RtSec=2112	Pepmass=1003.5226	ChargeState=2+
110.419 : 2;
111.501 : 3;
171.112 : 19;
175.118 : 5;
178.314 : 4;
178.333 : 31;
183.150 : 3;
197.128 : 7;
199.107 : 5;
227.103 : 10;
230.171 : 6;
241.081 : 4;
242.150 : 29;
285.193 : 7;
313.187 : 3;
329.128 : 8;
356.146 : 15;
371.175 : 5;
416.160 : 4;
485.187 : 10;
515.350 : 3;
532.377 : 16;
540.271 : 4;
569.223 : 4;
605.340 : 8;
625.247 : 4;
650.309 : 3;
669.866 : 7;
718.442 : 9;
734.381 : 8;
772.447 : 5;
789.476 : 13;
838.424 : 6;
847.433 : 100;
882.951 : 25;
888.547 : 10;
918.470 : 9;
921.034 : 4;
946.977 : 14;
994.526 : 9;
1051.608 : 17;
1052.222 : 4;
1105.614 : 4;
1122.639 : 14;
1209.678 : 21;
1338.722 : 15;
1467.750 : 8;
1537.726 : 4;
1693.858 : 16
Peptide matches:
1. LGAAPEEESAYVAGEK[TMT6plex]R - 0.99
Modifications: a TMT 6/10/11-plex tag on K16; Formula: C84[13C]4H141N22[15N]O30; Precursor mass error: -0.6 ppm; Share of listed intensity explained: 83%; Bond coverage: 14 of 16; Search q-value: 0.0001; Order not shown by the fragments: P5-E6, G14-E15
Peak annotations: b2 at 171.112, y1 at 175.118, internal-PE-CO at 199.107, internal-PE at 227.103, whole tag at 230.171, b3 at 242.150, a4 at 285.193, b4 at 313.187, internal-PEE at 356.146, internal-PEEE at 485.187, y2-NH3 at 515.350, y2 at 532.377, y9++ at 605.340, b7-H2O at 650.309, y10++ at 669.866, y4 at 718.442, y11++ at 734.381, y5-NH3 at 772.447, y5 at 789.476, y13-H2O++ at 838.424, y13++ at 847.433, y14++ at 882.951, y6 at 888.547, y15++ at 918.470, y16++ at 946.977, prec-H2O++ at 994.526, y7 at 1051.608, y8-NH3 at 1105.614, y8 at 1122.639, y9 at 1209.678, y10 at 1338.722, y11 at 1467.750, y13 at 1693.858

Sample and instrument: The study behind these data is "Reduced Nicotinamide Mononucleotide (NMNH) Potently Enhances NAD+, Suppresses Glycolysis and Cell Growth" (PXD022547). The sample is from Homo sapiens. Proteins were cut into peptides with trypsin. The measurements used Orbitrap Fusion Lumos as the mass spectrometer and HCD for fragmentation.